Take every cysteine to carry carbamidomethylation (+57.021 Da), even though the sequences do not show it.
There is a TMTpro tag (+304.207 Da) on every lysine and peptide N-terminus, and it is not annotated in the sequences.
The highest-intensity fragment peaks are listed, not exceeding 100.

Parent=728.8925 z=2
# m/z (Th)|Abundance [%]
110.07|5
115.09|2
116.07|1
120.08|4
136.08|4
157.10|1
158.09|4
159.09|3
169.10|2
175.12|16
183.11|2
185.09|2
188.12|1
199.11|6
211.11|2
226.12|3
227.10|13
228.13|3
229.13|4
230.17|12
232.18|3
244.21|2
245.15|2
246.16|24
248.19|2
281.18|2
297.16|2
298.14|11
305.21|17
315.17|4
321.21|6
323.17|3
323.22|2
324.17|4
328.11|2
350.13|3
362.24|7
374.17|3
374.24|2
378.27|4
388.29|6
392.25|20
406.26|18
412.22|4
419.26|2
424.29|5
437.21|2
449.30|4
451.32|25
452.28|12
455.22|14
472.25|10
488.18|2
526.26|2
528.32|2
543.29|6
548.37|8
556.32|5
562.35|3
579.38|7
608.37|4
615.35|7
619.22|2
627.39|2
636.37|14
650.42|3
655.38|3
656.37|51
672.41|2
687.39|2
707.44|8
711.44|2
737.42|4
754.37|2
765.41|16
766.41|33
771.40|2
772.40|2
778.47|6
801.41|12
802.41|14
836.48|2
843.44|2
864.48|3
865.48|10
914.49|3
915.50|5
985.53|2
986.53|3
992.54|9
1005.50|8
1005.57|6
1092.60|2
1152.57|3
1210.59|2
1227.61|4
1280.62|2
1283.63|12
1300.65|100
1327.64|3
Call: FYADLAPEAR
Probability: 0.99
Modified residues: only the fixed ones; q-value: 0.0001; Protein: UDP-N-acetylhexosamine pyrophosphorylase-like protein 1 (Uap1l1, Q3TW96)
Assignments:
y6+	656.37
y2+	246.16
intact tag	305.21
y1+	175.12
y4-NH3+	455.22
b4+	801.41
b1+	452.28
APE internal	298.14
y4+	472.25
y9+	1005.50
b2+	615.35
y5+	543.29
a1+	424.29
imm Y	136.08
y2-NH3+	229.13
imm F	120.08
y1-NH3+	158.09
YAD internal	350.13
b5+	914.49
b6+ M+1	986.53
y5-NH3+	526.26
b6+	985.53
y7-NH3+	754.37
y7+	771.40
Probable co-eluting peptide: SPFEVQVSPEAGAQK, charge 3, m/z 728.07; its peaks: y1+ 451.32, y2+ 579.38, b3+ 636.37, y3+ 650.42, y4+ 707.44, b4+ 765.41, y5+ 778.47, b5+ 864.48, b6+ 992.54

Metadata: The analysed material came from Mus musculus. Conditions of this sample: material: chondrocytes; extract: total protein (unenriched); fraction: 04. Peptides were generated by digestion with trypsin. Mass spectrometer used: Orbitrap Fusion Lumos.